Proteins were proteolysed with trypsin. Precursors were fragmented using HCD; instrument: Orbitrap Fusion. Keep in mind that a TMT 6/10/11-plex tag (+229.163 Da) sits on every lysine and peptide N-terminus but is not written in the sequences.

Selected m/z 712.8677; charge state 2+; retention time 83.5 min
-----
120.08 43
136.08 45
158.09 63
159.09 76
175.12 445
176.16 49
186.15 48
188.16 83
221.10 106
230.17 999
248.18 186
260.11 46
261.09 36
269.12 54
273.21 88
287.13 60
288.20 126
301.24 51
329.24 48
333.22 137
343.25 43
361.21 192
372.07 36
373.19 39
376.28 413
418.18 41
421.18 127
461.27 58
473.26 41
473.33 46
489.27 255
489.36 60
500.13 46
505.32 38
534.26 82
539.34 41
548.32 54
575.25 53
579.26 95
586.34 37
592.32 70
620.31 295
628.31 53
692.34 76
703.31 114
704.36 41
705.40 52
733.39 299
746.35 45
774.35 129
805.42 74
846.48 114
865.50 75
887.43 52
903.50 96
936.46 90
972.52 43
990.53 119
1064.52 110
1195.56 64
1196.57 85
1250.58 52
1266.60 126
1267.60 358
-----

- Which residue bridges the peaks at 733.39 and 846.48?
  Observed difference: 113.09. Matching residue: leucine or isoleucine (L/I). Residue mass: 113.08.

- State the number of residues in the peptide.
  Number of residues: 10.

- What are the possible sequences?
  MQMLLGSMER (prob. 99%)

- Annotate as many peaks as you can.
  m/z 175.12: y1 +R
m/z 579.26: y5
m/z 692.34: y6 +L
m/z 805.42: y7 +L
m/z 936.46: y8 +M
m/z 1064.52: y9 +Q
m/z 361.21: b1 +M
m/z 489.27: b2 +Q
m/z 620.31: b3 +M
m/z 733.39: b4 +L
m/z 846.48: b5 +L
m/z 903.50: b6 +G
m/z 990.53: b7 +S
m/z 158.09: y1-NH3
m/z 287.13: y2-NH3
m/z 418.18: y3-NH3
m/z 972.52: b7-H2O
m/z 333.22: a1
m/z 461.27: a2
m/z 592.32: a3
m/z 705.40: a4
m/z 704.36: p-NH3^2
m/z 373.19: internal QML
m/z 230.17: tag ion

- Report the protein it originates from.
  MTOR-associated protein MEAK7 (Dmel\CG5149, Q9VM22), residues 96 to 105.

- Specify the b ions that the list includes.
  b1, b2, b3, b4, b5, b6 and b7.

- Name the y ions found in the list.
  y1, y5, y6, y7, y8 and y9.